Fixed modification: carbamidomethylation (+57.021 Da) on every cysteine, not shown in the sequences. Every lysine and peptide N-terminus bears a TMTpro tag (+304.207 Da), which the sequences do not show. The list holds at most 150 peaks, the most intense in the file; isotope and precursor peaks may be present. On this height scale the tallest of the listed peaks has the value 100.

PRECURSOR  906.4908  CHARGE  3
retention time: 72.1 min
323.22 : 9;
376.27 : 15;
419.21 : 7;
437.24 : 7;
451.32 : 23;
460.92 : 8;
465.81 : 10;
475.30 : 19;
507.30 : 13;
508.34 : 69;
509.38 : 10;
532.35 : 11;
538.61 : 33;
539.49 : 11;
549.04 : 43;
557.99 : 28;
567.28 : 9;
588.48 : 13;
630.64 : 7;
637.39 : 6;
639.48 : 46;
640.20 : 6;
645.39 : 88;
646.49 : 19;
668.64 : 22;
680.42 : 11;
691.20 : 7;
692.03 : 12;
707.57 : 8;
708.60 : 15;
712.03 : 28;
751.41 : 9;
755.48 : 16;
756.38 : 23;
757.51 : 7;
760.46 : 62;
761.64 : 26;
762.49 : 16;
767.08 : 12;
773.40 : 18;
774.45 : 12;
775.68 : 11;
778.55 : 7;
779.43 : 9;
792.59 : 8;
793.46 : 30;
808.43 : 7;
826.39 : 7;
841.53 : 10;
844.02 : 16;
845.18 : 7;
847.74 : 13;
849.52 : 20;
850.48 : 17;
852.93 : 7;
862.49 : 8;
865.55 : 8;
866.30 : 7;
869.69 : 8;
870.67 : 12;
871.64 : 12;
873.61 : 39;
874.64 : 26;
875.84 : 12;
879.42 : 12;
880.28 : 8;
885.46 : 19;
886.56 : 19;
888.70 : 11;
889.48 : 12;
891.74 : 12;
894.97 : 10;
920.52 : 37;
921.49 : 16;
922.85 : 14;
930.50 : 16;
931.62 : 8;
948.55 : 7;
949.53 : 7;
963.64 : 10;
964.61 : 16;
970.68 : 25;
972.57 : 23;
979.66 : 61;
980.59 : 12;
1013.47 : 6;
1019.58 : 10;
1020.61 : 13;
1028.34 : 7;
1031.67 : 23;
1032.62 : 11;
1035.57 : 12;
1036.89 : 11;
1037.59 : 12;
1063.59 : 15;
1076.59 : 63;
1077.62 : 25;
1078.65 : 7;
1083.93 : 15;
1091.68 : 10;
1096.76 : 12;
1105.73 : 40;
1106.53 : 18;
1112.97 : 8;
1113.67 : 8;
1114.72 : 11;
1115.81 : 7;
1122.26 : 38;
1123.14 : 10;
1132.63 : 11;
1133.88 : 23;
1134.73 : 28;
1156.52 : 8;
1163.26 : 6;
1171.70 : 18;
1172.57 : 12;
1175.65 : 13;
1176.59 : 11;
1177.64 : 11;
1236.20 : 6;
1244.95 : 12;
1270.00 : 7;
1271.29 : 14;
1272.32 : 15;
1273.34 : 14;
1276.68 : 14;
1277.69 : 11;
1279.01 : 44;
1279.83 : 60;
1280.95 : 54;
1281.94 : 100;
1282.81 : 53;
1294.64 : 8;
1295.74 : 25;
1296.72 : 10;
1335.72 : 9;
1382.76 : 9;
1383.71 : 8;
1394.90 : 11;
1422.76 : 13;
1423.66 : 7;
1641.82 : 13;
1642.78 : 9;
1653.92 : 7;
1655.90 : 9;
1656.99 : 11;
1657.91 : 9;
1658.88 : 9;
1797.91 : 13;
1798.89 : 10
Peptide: AVGIDLGTTYSCVGVFQHGK [99%]
Modified residues: only the fixed ones
Chemical formula: C109[13C]14H195N27[15N]4O35S
Calculated monoisotopic mass: 2716.4504 Da
Explained intensity: 45%
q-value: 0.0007
Protein: Heat shock cognate 71 kDa protein (HSPA8, P11142)
Species: Homo sapiens
Order not fixed by the main ion series: I4-D5, Q17-H18
Ions assigned: 451.32 y1, 508.34 y2, 773.40 y4, 920.52 y5, 460.92 y5++, 1019.58 y6, 1076.59 y7, 1175.65 y8, 588.48 y8++, 1335.72 y9, 1422.76 y10, 712.03 y10++, 793.46 y11++, 844.02 y12++, 979.66 y15++, 1122.26 y18++, 1171.70 y19++, 376.27 b1, 475.30 b2, 532.35 b3, 760.46 b5, 873.61 b6, 437.24 b6++, 930.50 b7, 1031.67 b8, 1132.63 b9, 1295.74 b10, 1382.76 b11, 1641.82 b13, 1797.91 b15, 1105.73 b18++, 755.48 y4-H2O, 756.38 y4-NH3, 639.48 b10-H2O++, 323.22 y3++ or b4++, 645.39 y3 or b4, 692.03 b11++ or y16+++, 1036.89 y16++ or b17++, 509.38 y2 isotope, 757.51 y4-NH3 isotope, 761.64 b5 isotope, 874.64 b6 isotope, 921.49 y5 isotope, 931.62 b7 isotope, 1032.62 b8 isotope, 1077.62 y7 isotope, 1176.59 y8 isotope, 1296.72 b10 isotope, 1383.71 b11 isotope, 1423.66 y10 isotope, 1642.78 b13 isotope, 1798.89 b15 isotope

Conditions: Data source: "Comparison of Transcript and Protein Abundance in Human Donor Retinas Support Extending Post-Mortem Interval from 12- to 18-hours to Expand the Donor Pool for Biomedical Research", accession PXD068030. The sample was prepared from Homo sapiens. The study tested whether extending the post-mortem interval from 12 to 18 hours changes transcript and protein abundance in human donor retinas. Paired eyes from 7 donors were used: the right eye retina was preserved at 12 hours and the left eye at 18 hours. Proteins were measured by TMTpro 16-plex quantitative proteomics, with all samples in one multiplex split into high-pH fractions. Sample conditions: material: retina (macular punch inferior to fovea); mixed in multiplex: post-mortem interval 12 h and 18 h, 7 donors; fraction: high pH fraction 32% acetonitrile. Proteins were subjected to digestion with trypsin. Mass spectrometer Orbitrap Eclipse, fragmentation CID. Fragment masses are of low resolution, good to about 0.5 m/z.